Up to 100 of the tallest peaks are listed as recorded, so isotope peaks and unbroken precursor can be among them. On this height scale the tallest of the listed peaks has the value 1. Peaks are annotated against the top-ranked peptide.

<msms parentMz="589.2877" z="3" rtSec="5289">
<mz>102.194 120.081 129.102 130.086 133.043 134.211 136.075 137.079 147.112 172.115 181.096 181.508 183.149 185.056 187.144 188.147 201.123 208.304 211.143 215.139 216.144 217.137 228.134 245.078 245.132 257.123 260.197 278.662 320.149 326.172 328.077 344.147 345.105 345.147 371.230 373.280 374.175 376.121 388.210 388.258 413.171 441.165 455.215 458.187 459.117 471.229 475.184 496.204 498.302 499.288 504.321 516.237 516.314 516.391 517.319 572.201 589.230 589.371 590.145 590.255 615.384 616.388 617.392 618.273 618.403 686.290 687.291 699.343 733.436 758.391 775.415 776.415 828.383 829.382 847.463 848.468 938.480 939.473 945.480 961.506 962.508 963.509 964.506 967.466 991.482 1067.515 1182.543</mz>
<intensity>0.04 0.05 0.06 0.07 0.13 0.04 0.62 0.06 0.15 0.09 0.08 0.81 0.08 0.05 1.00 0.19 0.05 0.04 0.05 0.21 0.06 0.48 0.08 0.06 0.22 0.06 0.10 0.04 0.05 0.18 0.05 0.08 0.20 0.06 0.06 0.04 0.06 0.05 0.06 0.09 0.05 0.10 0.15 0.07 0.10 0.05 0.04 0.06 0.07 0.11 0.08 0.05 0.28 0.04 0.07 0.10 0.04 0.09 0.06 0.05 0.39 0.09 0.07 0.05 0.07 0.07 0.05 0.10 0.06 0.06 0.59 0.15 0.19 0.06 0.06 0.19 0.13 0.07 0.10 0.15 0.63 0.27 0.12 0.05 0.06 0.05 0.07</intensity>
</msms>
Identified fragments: 147.11 y1 | 260.20 y2 | 388.26 y3 | 516.31 y4 | 615.38 y5 | 775.42 y6 | 388.21 y6^2 | 938.48 y7 | 1067.52 y8 | 1182.54 y9 | 245.13 b2 | 374.18 b3 | 471.23 b4 | 699.34 b6 | 828.38 b7 | 129.10 y1-H2O | 130.09 y1-NH3 | 371.23 y3-NH3 | 498.30 y4-H2O | 499.29 y4-NH3 | 758.39 y6-NH3 | 217.14 a2 | 326.17 internal-PID | 455.22 internal-EPID | 133.04 C(cam) immonium | 136.08 Y immonium | 137.08 Y immonium M+1 | 517.32 y4 M+1 | 616.39 y5 M+1 | 617.39 y5 M+2 | 776.42 y6 M+1 | 829.38 b7 M+1
What it could be:
#1 MIEPIDEYC(+57.02)VQQLK [0.99]
Modified residues: carbamidomethylation on C9 | Elemental formula: C77H124N18O25S2 | Monoisotopic mass: 1764.8426 Da | Precursor error: -0.8 ppm | Share of listed intensity explained: 43% | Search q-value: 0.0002 | Species: Homo sapiens | Precursor neutral mass: 1764.841 Da | Peptide ends: one end was not made by the enzyme | Stretches of unproven order: M1-I2

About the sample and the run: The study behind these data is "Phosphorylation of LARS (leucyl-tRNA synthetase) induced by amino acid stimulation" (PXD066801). Sample organism: Homo sapiens. Conditions of this sample: strain: HEK293T; material: cells; genotype: overexpression of FLAG-tagged LARS; extract: anti-FLAG affinity purification, in-gel digest of LARS band. The enzyme used for digestion was trypsin. Spectra from Orbitrap Eclipse.